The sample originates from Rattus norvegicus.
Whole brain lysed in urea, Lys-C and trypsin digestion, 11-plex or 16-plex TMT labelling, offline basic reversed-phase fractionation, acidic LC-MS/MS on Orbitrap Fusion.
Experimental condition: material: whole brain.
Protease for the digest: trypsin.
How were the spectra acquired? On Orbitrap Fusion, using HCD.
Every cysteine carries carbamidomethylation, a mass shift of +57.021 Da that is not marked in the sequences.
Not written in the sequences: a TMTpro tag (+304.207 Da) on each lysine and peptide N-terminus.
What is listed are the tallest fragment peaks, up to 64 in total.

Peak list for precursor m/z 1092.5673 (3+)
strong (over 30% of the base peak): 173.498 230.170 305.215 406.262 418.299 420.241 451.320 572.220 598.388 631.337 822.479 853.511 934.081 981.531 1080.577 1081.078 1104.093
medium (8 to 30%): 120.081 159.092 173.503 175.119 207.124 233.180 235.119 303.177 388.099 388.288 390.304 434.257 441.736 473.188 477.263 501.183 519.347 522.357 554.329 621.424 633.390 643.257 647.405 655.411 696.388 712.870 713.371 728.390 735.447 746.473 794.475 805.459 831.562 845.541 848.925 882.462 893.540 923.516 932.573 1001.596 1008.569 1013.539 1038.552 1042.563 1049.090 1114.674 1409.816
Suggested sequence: DGPGPPGVTENVGQSLWEISESHFK - very likely, 90%
Chemical formula: C134[13C]14H225N33[15N]4O46 | Theoretical neutral mass: 3274.6756 Da | Intensity explained: 32% | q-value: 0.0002 | Taxon: Rattus norvegicus | Neutral mass: 3274.680 Da
Ions assigned: 451.320 y1 | 631.337 b4 | 598.388 y2 | 420.241 b1 | 305.215 intact tag | 981.531 b8 | 822.479 y4 | 477.263 b2 | 159.092 imm. W | 1038.552 y6 | 735.447 y3 | 882.462 b7 | 120.081 imm. F | 805.459 y4-NH3 | 728.390 b5